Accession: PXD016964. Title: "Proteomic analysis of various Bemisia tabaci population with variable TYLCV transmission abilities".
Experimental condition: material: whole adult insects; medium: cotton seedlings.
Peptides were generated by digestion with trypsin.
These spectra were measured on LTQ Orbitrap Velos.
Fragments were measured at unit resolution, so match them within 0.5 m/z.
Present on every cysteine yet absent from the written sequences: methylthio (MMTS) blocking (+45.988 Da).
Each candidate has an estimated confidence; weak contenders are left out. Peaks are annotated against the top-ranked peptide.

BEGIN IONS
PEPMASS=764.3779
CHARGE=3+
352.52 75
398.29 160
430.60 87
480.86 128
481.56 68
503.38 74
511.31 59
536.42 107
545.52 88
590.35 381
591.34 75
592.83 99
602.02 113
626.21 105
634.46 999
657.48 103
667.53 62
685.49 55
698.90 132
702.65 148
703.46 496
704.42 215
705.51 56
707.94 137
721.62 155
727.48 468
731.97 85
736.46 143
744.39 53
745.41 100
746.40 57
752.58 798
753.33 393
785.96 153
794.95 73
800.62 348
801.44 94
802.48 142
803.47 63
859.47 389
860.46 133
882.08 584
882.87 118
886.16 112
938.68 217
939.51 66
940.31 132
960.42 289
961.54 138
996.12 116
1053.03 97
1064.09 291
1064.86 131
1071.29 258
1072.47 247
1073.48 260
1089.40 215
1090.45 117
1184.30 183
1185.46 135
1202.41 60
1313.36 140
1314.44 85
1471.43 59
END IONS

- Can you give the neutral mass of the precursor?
  It comes to 2290.112 Da, via (m/z − 1.00728) × 3.

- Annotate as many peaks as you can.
  882.08 → y15^2+
703.46 → y6
859.47 → y8
590.35 → y5
800.62 → y14^2+
1064.09 → b19-H2O^2+
960.42 → y9
938.68 → y16^2+
704.42 → y6 isotope
1089.40 → b9
721.62 → y19^3+
785.96 → b14-H2O^2+
702.65 → y18^3+
736.46 → b13-H2O^2+
802.48 → y7
961.54 → y9 isotope
707.94 → b12-H2O^2+
860.46 → y8 isotope
940.31 → b8-H2O
480.86 → y9^2+
1090.45 → b9 isotope
996.12 → y17^2+
602.02 → y11^2+ or b10^2+
536.42 → y10-H2O^2+ or b9-H2O^2+
626.21 → y16^3+
657.48 → b11-H2O^2+
745.41 → b13^2+
592.83 → b10-H2O^2+ or y11-H2O^2+
1053.03 → y18^2+
545.52 → y10^2+ or b9^2+
731.97 → y13^2+
591.34 → y5 isotope
503.38 → y4
794.95 → b14^2+
803.47 → y7 isotope
667.53 → y12^2+
1202.41 → b10
511.31 → b5-H2O
685.49 → y6-H2O

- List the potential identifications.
  EGNDLYHEMIETGVISLKDK - firm

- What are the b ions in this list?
  b9, b10, b13 and b14.